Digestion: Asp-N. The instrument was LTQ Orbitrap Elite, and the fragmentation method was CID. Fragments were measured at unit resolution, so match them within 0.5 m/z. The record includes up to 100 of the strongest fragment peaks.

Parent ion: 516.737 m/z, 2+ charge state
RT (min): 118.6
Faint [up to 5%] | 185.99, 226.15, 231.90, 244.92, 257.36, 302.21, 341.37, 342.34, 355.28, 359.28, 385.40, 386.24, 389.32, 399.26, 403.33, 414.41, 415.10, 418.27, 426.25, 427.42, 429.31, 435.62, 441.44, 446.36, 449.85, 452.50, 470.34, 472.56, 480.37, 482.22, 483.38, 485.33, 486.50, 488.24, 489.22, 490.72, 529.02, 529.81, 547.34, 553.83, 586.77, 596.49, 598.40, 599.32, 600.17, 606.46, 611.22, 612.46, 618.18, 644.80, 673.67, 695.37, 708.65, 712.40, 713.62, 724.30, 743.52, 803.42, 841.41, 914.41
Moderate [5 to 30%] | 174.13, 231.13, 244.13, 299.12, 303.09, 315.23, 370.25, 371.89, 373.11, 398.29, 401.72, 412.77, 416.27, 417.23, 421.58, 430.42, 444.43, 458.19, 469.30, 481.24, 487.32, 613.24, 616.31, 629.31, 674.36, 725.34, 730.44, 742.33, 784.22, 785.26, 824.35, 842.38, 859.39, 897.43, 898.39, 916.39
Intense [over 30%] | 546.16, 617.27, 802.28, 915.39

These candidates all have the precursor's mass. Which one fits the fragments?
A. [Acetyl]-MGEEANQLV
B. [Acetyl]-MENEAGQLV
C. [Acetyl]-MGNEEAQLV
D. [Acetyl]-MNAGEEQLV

Option B. How many b and y ions match? 9 for A, 14 for B, 8 for C and 10 for D.

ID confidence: confident, 99%
Fragment assignments:
* 231.13 = y2
* 359.28 = y3
* 416.27 = y4
* 487.32 = y5
* 616.31 = y6
* 730.44 = y7
* 859.39 = y8
* 174.13 = b1
* 303.09 = b2
* 546.16 = b4
* 617.27 = b5
* 674.36 = b6
* 802.28 = b7
* 915.39 = b8
* 469.30 = y5-H2O
* 598.40 = y6-H2O
* 712.40 = y7-H2O
* 841.41 = y8-H2O
* 842.38 = y8-NH3
* 600.17 = b5-NH3
* 784.22 = b7-H2O
* 785.26 = b7-NH3
* 897.43 = b8-H2O
* 898.39 = b8-NH3
* 488.24 = y5 13C
* 547.34 = b4 13C
* 618.18 = b5 13C
* 803.42 = b7 13C
* 916.39 = b8 13C